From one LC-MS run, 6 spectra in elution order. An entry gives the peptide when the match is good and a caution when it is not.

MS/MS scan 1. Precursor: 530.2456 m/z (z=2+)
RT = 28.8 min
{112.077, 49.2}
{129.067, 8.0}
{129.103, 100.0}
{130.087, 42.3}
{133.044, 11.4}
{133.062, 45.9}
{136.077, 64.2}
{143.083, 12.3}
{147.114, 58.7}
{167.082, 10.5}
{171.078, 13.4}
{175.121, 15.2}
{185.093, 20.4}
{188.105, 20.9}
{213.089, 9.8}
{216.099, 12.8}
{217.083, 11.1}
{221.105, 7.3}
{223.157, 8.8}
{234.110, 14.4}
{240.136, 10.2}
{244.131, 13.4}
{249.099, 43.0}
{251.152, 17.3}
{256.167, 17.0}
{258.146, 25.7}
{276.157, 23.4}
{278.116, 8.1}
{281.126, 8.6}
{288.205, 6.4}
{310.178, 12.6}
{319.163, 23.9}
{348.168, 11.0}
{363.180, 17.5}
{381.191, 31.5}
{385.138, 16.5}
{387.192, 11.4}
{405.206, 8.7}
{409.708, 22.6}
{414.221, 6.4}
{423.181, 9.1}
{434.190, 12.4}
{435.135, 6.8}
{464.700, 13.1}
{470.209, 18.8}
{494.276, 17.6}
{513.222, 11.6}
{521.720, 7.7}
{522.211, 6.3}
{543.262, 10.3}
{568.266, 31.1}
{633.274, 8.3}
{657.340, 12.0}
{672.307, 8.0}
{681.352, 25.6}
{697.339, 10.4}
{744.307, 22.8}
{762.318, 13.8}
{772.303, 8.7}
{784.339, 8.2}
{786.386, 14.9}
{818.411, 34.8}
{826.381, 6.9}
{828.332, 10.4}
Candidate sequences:
1. KYNYGAETN [0.70]
Fragment ions:
{112.077, 49.2} [?]
{129.067, 8.0} [?]
{129.103, 100.0} [?]
{130.087, 42.3} [?]
{133.044, 11.4} [?]
{133.062, 45.9} [y1]
{136.077, 64.2} [imm Y]
{143.083, 12.3} [?]
{147.114, 58.7} [?]
{167.082, 10.5} [?]
{171.078, 13.4} [?]
{175.121, 15.2} [?]
{185.093, 20.4} [?]
{188.105, 20.9} [?]
{213.089, 9.8} [?]
{216.099, 12.8} [y2-H2O]
{217.083, 11.1} [y2-NH3]
{221.105, 7.3} [?]
{223.157, 8.8} [?]
{234.110, 14.4} [y2]
{240.136, 10.2} [?]
{244.131, 13.4} [?]
{249.099, 43.0} [?]
{251.152, 17.3} [?]
{256.167, 17.0} [?]
{258.146, 25.7} [?]
{276.157, 23.4} [?]
{278.116, 8.1} [?]
{281.126, 8.6} [?]
{288.205, 6.4} [?]
{310.178, 12.6} [?]
{319.163, 23.9} [?]
{348.168, 11.0} [?]
{363.180, 17.5} [?]
{381.191, 31.5} [?]
{385.138, 16.5} [?]
{387.192, 11.4} [?]
{405.206, 8.7} [?]
{409.708, 22.6} [?]
{414.221, 6.4} [?]
{423.181, 9.1} [?]
{434.190, 12.4} [y4]
{435.135, 6.8} [?]
{464.700, 13.1} [?]
{470.209, 18.8} [?]
{494.276, 17.6} [?]
{513.222, 11.6} [?]
{521.720, 7.7} [?]
{522.211, 6.3} [?]
{543.262, 10.3} [?]
{568.266, 31.1} [?]
{633.274, 8.3} [?]
{657.340, 12.0} [?]
{672.307, 8.0} [?]
{681.352, 25.6} [?]
{697.339, 10.4} [b6]
{744.307, 22.8} [?]
{762.318, 13.8} [?]
{772.303, 8.7} [?]
{784.339, 8.2} [?]
{786.386, 14.9} [?]
{818.411, 34.8} [?]
{826.381, 6.9} [b7]
{828.332, 10.4} [?]

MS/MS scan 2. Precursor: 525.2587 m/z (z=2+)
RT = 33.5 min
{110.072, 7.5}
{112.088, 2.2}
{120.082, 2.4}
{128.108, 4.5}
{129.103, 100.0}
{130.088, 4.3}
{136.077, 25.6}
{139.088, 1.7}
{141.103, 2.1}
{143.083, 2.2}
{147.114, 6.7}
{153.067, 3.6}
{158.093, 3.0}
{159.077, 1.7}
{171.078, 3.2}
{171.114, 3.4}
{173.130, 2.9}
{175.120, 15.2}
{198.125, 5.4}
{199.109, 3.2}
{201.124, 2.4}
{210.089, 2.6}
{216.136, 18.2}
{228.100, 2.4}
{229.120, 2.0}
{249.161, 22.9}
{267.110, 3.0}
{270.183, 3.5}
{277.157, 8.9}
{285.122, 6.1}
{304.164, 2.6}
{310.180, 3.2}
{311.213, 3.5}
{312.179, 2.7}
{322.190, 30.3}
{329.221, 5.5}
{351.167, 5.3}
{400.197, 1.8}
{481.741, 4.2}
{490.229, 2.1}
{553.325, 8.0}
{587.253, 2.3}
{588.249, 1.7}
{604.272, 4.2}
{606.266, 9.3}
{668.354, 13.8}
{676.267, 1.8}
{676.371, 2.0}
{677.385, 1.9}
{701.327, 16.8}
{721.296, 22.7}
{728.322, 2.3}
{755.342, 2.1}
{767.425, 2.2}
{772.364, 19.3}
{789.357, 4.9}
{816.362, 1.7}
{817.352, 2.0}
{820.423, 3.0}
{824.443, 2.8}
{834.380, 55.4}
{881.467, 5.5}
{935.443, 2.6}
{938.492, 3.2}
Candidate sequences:
1. YIAPNGEER as its M+1 isotope [0.99]
Mods: none | Elemental formula: C45H69N13O16 | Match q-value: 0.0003 | Organism: Bombyx mori | Residues whose order the peaks leave open: Y1-I2, G6-E7
Fragment ions:
{110.072, 7.5} [?]
{112.088, 2.2} [imm R-NH3]
{120.082, 2.4} [?]
{128.108, 4.5} [?]
{129.103, 100.0} [?]
{130.088, 4.3} [?]
{136.077, 25.6} [imm Y]
{139.088, 1.7} [?]
{141.103, 2.1} [?]
{143.083, 2.2} [?]
{147.114, 6.7} [?]
{153.067, 3.6} [?]
{158.093, 3.0} [y1-NH3]
{159.077, 1.7} [?]
{171.078, 3.2} [?]
{171.114, 3.4} [?]
{173.130, 2.9} [?]
{175.120, 15.2} [y1]
{198.125, 5.4} [?]
{199.109, 3.2} [?]
{201.124, 2.4} [?]
{210.089, 2.6} [?]
{216.136, 18.2} [?]
{228.100, 2.4} [?]
{229.120, 2.0} [?]
{249.161, 22.9} [a2]
{267.110, 3.0} [?]
{270.183, 3.5} [?]
{277.157, 8.9} [b2]
{285.122, 6.1} [?]
{304.164, 2.6} [y2]
{310.180, 3.2} [?]
{311.213, 3.5} [?]
{312.179, 2.7} [?]
{322.190, 30.3} [?]
{329.221, 5.5} [?]
{351.167, 5.3} [y6^2]
{400.197, 1.8} [?]
{481.741, 4.2} [?]
{490.229, 2.1} [y4]
{553.325, 8.0} [?]
{587.253, 2.3} [?]
{588.249, 1.7} [?]
{604.272, 4.2} [y5]
{606.266, 9.3} [?]
{668.354, 13.8} [?]
{676.267, 1.8} [?]
{676.371, 2.0} [?]
{677.385, 1.9} [?]
{701.327, 16.8} [y6]
{721.296, 22.7} [?]
{728.322, 2.3} [?]
{755.342, 2.1} [y7-NH3]
{767.425, 2.2} [?]
{772.364, 19.3} [y7]
{789.357, 4.9} [?]
{816.362, 1.7} [?]
{817.352, 2.0} [?]
{820.423, 3.0} [?]
{824.443, 2.8} [?]
{834.380, 55.4} [?]
{881.467, 5.5} [?]
{935.443, 2.6} [?]
{938.492, 3.2} [?]

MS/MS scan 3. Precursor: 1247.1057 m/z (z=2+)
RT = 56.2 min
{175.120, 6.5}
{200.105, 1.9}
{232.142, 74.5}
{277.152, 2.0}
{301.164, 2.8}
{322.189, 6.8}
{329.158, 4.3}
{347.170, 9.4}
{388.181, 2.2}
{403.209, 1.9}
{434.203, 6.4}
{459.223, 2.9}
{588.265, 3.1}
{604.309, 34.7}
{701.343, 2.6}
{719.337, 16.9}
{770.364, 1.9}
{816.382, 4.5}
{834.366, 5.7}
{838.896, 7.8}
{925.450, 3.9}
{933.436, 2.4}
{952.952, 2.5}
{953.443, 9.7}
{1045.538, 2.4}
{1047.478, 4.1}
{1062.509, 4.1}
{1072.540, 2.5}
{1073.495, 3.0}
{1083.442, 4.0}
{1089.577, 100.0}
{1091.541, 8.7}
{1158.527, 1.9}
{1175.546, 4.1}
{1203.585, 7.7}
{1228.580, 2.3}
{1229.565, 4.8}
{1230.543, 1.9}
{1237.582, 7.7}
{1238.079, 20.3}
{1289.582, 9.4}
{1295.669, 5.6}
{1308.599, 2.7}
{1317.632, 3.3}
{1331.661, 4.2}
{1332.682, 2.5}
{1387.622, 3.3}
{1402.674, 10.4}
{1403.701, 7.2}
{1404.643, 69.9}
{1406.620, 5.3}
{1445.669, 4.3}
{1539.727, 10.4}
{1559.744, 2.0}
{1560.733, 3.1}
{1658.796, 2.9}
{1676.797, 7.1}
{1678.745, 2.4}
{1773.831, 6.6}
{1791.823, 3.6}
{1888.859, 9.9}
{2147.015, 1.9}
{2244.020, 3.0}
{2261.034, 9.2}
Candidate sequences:
1. STAQAELDHHLNQNVDDGISN[Deamidated]GR as its M+1 isotope [0.90]
Mods: deamidation on N21 | Elemental formula: C100H158N34O41 | Residues whose order the peaks leave open: S1-Q4, G18-I19
Fragment ions:
{175.120, 6.5} [y1]
{200.105, 1.9} [int(AQ)]
{232.142, 74.5} [y2]
{277.152, 2.0} [?]
{301.164, 2.8} [?]
{322.189, 6.8} [?]
{329.158, 4.3} [y3-H2O]
{347.170, 9.4} [y3]
{388.181, 2.2} [b4]
{403.209, 1.9} [?]
{434.203, 6.4} [y4]
{459.223, 2.9} [b5]
{588.265, 3.1} [b6]
{604.309, 34.7} [y6]
{701.343, 2.6} [?]
{719.337, 16.9} [y7]
{770.364, 1.9} [y14^2]
{816.382, 4.5} [b8]
{834.366, 5.7} [y8]
{838.896, 7.8} [y15^2]
{925.450, 3.9} [a9]
{933.436, 2.4} [y9]
{952.952, 2.5} [y17^2]
{953.443, 9.7} [b9]
{1045.538, 2.4} [?]
{1047.478, 4.1} [y10]
{1062.509, 4.1} [?]
{1072.540, 2.5} [?]
{1073.495, 3.0} [b20^2]
{1083.442, 4.0} [?]
{1089.577, 100.0} [?]
{1091.541, 8.7} [?]
{1158.527, 1.9} [?]
{1175.546, 4.1} [y11]
{1203.585, 7.7} [b11]
{1228.580, 2.3} [?]
{1229.565, 4.8} [?]
{1230.543, 1.9} [?]
{1237.582, 7.7} [prec-H2O^2]
{1238.079, 20.3} [prec-NH3^2]
{1289.582, 9.4} [y12]
{1295.669, 5.6} [?]
{1308.599, 2.7} [?]
{1317.632, 3.3} [b12]
{1331.661, 4.2} [?]
{1332.682, 2.5} [?]
{1387.622, 3.3} [?]
{1402.674, 10.4} [y13]
{1403.701, 7.2} [?]
{1404.643, 69.9} [?]
{1406.620, 5.3} [?]
{1445.669, 4.3} [?]
{1539.727, 10.4} [y14]
{1559.744, 2.0} [b14]
{1560.733, 3.1} [?]
{1658.796, 2.9} [b15]
{1676.797, 7.1} [y15]
{1678.745, 2.4} [?]
{1773.831, 6.6} [b16]
{1791.823, 3.6} [y16]
{1888.859, 9.9} [b17]
{2147.015, 1.9} [?]
{2244.020, 3.0} [?]
{2261.034, 9.2} [b21]

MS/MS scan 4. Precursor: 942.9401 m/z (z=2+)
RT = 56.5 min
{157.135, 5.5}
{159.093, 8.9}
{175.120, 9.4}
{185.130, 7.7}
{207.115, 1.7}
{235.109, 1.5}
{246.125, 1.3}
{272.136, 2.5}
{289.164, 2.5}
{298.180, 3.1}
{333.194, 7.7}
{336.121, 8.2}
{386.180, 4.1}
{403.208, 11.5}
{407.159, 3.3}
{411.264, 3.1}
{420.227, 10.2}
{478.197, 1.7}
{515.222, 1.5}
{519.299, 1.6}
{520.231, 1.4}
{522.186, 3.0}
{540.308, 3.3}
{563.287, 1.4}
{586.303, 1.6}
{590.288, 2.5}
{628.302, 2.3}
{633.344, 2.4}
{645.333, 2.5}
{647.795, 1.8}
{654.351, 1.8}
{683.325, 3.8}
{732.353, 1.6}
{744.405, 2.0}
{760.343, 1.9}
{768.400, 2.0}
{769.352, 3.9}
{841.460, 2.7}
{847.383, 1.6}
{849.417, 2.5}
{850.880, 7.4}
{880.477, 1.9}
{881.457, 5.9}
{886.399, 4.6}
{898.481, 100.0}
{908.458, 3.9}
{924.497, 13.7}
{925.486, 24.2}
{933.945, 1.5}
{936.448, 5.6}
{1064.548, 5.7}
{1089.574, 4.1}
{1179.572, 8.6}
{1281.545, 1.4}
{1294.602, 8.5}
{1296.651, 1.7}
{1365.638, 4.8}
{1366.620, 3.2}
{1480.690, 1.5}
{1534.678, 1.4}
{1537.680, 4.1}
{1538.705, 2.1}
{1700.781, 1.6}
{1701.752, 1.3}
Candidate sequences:
1. IAYGDAN[Deamidated]DKSSENVSWK [0.99]
Mods: deamidation on N7 | Elemental formula: C81H121N21O31 | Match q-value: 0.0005 | Residues whose order the peaks leave open: G4-D5, S11-E12, W16-K17
Fragment ions:
{157.135, 5.5} [a2]
{159.093, 8.9} [imm W]
{175.120, 9.4} [?]
{185.130, 7.7} [b2]
{207.115, 1.7} [?]
{235.109, 1.5} [?]
{246.125, 1.3} [?]
{272.136, 2.5} [?]
{289.164, 2.5} [?]
{298.180, 3.1} [?]
{333.194, 7.7} [y2]
{336.121, 8.2} [int(YGD)]
{386.180, 4.1} [?]
{403.208, 11.5} [?]
{407.159, 3.3} [int(AYGD)]
{411.264, 3.1} [?]
{420.227, 10.2} [y3]
{478.197, 1.7} [?]
{515.222, 1.5} [?]
{519.299, 1.6} [y4]
{520.231, 1.4} [?]
{522.186, 3.0} [?]
{540.308, 3.3} [?]
{563.287, 1.4} [?]
{586.303, 1.6} [?]
{590.288, 2.5} [y10^2]
{628.302, 2.3} [?]
{633.344, 2.4} [y5]
{645.333, 2.5} [?]
{647.795, 1.8} [?]
{654.351, 1.8} [?]
{683.325, 3.8} [y12^2]
{732.353, 1.6} [?]
{744.405, 2.0} [?]
{760.343, 1.9} [y14-H2O^2]
{768.400, 2.0} [?]
{769.352, 3.9} [y14^2]
{841.460, 2.7} [?]
{847.383, 1.6} [?]
{849.417, 2.5} [y7]
{850.880, 7.4} [y15^2]
{880.477, 1.9} [?]
{881.457, 5.9} [?]
{886.399, 4.6} [y16^2]
{898.481, 100.0} [?]
{908.458, 3.9} [?]
{924.497, 13.7} [?]
{925.486, 24.2} [?]
{933.945, 1.5} [prec-H2O^2]
{936.448, 5.6} [y8]
{1064.548, 5.7} [y9]
{1089.574, 4.1} [?]
{1179.572, 8.6} [y10]
{1281.545, 1.4} [?]
{1294.602, 8.5} [y11]
{1296.651, 1.7} [?]
{1365.638, 4.8} [y12]
{1366.620, 3.2} [?]
{1480.690, 1.5} [?]
{1534.678, 1.4} [b15-H2O]
{1537.680, 4.1} [y14]
{1538.705, 2.1} [?]
{1700.781, 1.6} [?]
{1701.752, 1.3} [?]

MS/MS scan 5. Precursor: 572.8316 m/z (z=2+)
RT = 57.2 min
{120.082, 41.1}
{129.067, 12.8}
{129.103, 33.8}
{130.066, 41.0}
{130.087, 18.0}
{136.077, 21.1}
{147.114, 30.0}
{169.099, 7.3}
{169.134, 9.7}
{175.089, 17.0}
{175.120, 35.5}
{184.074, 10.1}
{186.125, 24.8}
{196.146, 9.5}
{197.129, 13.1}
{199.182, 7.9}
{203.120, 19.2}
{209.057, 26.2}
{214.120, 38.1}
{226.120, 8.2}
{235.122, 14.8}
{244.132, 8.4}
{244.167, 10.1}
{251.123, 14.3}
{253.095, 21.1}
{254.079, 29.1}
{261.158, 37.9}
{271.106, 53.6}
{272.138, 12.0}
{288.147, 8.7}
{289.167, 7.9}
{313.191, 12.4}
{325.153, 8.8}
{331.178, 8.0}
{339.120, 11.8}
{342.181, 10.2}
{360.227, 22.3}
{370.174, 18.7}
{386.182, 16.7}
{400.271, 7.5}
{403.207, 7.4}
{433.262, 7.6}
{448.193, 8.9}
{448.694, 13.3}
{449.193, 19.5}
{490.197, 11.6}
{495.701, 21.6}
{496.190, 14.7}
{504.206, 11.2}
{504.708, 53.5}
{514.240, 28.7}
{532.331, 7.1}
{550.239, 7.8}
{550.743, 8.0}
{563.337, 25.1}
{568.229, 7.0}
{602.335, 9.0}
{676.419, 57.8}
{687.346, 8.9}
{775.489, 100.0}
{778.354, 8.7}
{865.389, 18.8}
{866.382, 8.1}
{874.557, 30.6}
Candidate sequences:
1. [Acetyl]-NNVVLYRPK [0.70]
Fragment ions:
{120.082, 41.1} [?]
{129.067, 12.8} [a1]
{129.103, 33.8} [y1-H2O]
{130.066, 41.0} [?]
{130.087, 18.0} [y1-NH3]
{136.077, 21.1} [imm Y]
{147.114, 30.0} [y1]
{169.099, 7.3} [?]
{169.134, 9.7} [?]
{175.089, 17.0} [?]
{175.120, 35.5} [?]
{184.074, 10.1} [?]
{186.125, 24.8} [?]
{196.146, 9.5} [?]
{197.129, 13.1} [?]
{199.182, 7.9} [?]
{203.120, 19.2} [?]
{209.057, 26.2} [?]
{214.120, 38.1} [?]
{226.120, 8.2} [?]
{235.122, 14.8} [?]
{244.132, 8.4} [?]
{244.167, 10.1} [y2]
{251.123, 14.3} [?]
{253.095, 21.1} [b2-H2O]
{254.079, 29.1} [b2-NH3]
{261.158, 37.9} [?]
{271.106, 53.6} [b2]
{272.138, 12.0} [?]
{288.147, 8.7} [?]
{289.167, 7.9} [?]
{313.191, 12.4} [int(NVV)]
{325.153, 8.8} [?]
{331.178, 8.0} [?]
{339.120, 11.8} [?]
{342.181, 10.2} [a3]
{360.227, 22.3} [?]
{370.174, 18.7} [b3]
{386.182, 16.7} [?]
{400.271, 7.5} [y3]
{403.207, 7.4} [?]
{433.262, 7.6} [int(LYR)]
{448.193, 8.9} [?]
{448.694, 13.3} [?]
{449.193, 19.5} [?]
{490.197, 11.6} [?]
{495.701, 21.6} [?]
{496.190, 14.7} [?]
{504.206, 11.2} [?]
{504.708, 53.5} [?]
{514.240, 28.7} [?]
{532.331, 7.1} [int(VLYR)]
{550.239, 7.8} [?]
{550.743, 8.0} [?]
{563.337, 25.1} [y4]
{568.229, 7.0} [?]
{602.335, 9.0} [?]
{676.419, 57.8} [y5]
{687.346, 8.9} [?]
{775.489, 100.0} [y6]
{778.354, 8.7} [?]
{865.389, 18.8} [?]
{866.382, 8.1} [?]
{874.557, 30.6} [y7]

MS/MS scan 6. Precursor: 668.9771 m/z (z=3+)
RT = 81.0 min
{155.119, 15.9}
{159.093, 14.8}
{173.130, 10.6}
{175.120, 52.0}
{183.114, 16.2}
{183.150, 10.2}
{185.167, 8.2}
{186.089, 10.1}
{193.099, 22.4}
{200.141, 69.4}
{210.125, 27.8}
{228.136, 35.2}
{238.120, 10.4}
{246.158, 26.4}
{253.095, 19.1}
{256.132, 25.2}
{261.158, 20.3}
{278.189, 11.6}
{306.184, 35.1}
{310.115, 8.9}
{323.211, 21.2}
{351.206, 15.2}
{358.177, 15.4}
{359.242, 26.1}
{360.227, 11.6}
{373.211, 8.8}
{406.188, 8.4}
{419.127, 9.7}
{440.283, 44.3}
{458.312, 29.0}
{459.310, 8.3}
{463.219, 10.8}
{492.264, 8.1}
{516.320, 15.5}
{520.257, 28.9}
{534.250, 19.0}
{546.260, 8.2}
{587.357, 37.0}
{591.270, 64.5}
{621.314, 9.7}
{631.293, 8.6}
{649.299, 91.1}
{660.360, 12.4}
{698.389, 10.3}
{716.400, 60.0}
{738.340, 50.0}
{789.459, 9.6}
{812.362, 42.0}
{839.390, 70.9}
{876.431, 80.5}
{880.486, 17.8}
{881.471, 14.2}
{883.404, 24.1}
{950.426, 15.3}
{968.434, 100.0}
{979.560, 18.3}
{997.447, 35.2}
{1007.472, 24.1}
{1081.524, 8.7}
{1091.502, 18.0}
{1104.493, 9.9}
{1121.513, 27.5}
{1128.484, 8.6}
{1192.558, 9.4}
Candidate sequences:
1. HDGPIEYANMC[Carbamidomethyl]EEVIAR as its M+1 isotope [0.99]
Mods: carbamidomethylation on C11 | Elemental formula: C84H130N24O29S2 | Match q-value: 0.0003 | Organism: Bombyx mori | Residues whose order the peaks leave open: H1-D2, P4-I5
Fragment ions:
{155.119, 15.9} [?]
{159.093, 14.8} [?]
{173.130, 10.6} [?]
{175.120, 52.0} [y1]
{183.114, 16.2} [?]
{183.150, 10.2} [?]
{185.167, 8.2} [?]
{186.089, 10.1} [int(AN)]
{193.099, 22.4} [?]
{200.141, 69.4} [?]
{210.125, 27.8} [?]
{228.136, 35.2} [?]
{238.120, 10.4} [?]
{246.158, 26.4} [y2]
{253.095, 19.1} [b2]
{256.132, 25.2} [?]
{261.158, 20.3} [?]
{278.189, 11.6} [?]
{306.184, 35.1} [?]
{310.115, 8.9} [b3]
{323.211, 21.2} [?]
{351.206, 15.2} [?]
{358.177, 15.4} [?]
{359.242, 26.1} [y3]
{360.227, 11.6} [?]
{373.211, 8.8} [?]
{406.188, 8.4} [?]
{419.127, 9.7} [int(C[Carbamidomethyl]EE)]
{440.283, 44.3} [?]
{458.312, 29.0} [y4]
{459.310, 8.3} [?]
{463.219, 10.8} [?]
{492.264, 8.1} [a5]
{516.320, 15.5} [?]
{520.257, 28.9} [b5]
{534.250, 19.0} [?]
{546.260, 8.2} [?]
{587.357, 37.0} [y5]
{591.270, 64.5} [?]
{621.314, 9.7} [?]
{631.293, 8.6} [b6-H2O]
{649.299, 91.1} [b6]
{660.360, 12.4} [?]
{698.389, 10.3} [y6-H2O]
{716.400, 60.0} [y6]
{738.340, 50.0} [?]
{789.459, 9.6} [?]
{812.362, 42.0} [b7]
{839.390, 70.9} [y14-NH3^2]
{876.431, 80.5} [y7]
{880.486, 17.8} [?]
{881.471, 14.2} [?]
{883.404, 24.1} [b8]
{950.426, 15.3} [?]
{968.434, 100.0} [?]
{979.560, 18.3} [?]
{997.447, 35.2} [b9]
{1007.472, 24.1} [y8]
{1081.524, 8.7} [?]
{1091.502, 18.0} [?]
{1104.493, 9.9} [y9-NH3]
{1121.513, 27.5} [y9]
{1128.484, 8.6} [b10]
{1192.558, 9.4} [y10]

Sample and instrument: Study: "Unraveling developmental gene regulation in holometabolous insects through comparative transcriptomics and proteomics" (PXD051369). Biological source: Bombyx mori. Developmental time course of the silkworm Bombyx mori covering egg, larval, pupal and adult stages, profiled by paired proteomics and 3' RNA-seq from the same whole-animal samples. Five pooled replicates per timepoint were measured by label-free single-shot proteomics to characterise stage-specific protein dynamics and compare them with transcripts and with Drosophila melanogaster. Experimental condition: material: whole animal; time: egg, freshly laid (white); stage: egg. Proteins were subjected to digestion with trypsin. Instrument: Orbitrap Exploris 480; fragmentation: HCD.